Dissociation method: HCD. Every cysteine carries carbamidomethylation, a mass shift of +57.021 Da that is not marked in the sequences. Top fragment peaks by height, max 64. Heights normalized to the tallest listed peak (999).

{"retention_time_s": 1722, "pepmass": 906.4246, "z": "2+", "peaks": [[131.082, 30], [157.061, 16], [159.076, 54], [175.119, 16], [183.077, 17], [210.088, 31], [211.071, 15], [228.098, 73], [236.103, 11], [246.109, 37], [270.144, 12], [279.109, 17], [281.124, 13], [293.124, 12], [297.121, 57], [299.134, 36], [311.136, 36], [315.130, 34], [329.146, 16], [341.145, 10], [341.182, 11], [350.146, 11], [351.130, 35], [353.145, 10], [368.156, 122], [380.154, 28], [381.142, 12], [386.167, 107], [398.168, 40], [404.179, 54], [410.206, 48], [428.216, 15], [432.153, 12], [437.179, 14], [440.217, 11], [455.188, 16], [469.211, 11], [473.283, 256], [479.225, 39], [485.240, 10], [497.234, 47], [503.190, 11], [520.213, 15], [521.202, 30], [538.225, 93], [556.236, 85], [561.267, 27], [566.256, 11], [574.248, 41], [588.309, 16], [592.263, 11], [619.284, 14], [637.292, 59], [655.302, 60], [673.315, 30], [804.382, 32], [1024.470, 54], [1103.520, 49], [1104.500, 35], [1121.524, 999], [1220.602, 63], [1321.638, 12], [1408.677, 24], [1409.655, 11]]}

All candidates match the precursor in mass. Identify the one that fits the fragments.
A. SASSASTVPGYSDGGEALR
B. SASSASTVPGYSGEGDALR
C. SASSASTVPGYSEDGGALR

C

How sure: 99%
Ions assigned: 131.082: a2, 159.076: b2, 175.119: y1, 228.098: b3-H2O, 246.109: b3, 315.130: b4-H2O, 386.167: b5-H2O, 404.179: b5, 473.283: y5, 561.267: y11^2+, 574.248: b7-H2O, 588.309: y6, 592.263: b7, 673.315: b8-H2O, 804.382: y8, 1024.470: y10, 1103.520: y11-H2O, 1104.500: y11-NH3, 1121.524: y11, 1220.602: y12, 1321.638: y13, 1408.677: y14